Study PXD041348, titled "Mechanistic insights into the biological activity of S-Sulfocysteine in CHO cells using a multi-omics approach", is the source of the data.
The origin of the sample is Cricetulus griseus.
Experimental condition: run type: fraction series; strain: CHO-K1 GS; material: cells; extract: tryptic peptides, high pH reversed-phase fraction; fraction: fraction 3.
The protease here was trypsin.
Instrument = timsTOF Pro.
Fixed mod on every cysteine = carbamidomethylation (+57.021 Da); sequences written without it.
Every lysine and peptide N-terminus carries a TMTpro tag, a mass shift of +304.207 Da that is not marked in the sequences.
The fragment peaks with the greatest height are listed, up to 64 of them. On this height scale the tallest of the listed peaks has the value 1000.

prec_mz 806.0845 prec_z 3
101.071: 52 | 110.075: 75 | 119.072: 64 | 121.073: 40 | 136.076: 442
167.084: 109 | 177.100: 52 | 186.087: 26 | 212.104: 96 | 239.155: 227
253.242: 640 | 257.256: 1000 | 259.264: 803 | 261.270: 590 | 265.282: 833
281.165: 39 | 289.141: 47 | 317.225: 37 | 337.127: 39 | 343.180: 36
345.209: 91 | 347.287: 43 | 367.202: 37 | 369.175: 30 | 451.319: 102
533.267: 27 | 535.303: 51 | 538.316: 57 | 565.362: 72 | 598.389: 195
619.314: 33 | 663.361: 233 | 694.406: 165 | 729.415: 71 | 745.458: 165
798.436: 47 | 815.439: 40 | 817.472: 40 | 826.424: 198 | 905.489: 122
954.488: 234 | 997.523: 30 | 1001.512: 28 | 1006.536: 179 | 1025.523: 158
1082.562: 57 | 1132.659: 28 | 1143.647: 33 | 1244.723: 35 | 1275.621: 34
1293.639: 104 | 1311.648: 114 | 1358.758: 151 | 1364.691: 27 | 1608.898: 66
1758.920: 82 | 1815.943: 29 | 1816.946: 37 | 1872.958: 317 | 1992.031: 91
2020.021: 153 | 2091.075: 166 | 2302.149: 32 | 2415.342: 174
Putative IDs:
1) TEQYQAGQTVTCFFK | 99%
Calculated mass: 2415.2390 Da
Precursor mass error: -3.0 ppm
Intensity explained: 26%
Bond coverage: 11 of 14
Labelled peaks:
m/z 101.071: Q immonium
m/z 136.076: Y immonium
m/z 451.319: y1
m/z 535.303: b2
m/z 598.389: y2
m/z 663.361: b3
m/z 745.458: y3
m/z 798.436: a4
m/z 826.424: b4
m/z 905.489: y4
m/z 954.488: b5
m/z 997.523: a6
m/z 1006.536: y5
m/z 1025.523: b6
m/z 1293.639: b9-H2O
m/z 1311.648: b9
Apparently also in the isolation window: YGKDATNVGDEGGFAPNILENK, 4+, precursor 806.19. Ions: y2 565.362, y3 694.406, b7 1358.758, b11 1758.920, b12 1815.943, b13 1872.958, b14 2020.021, b15 2091.075, b17 2302.149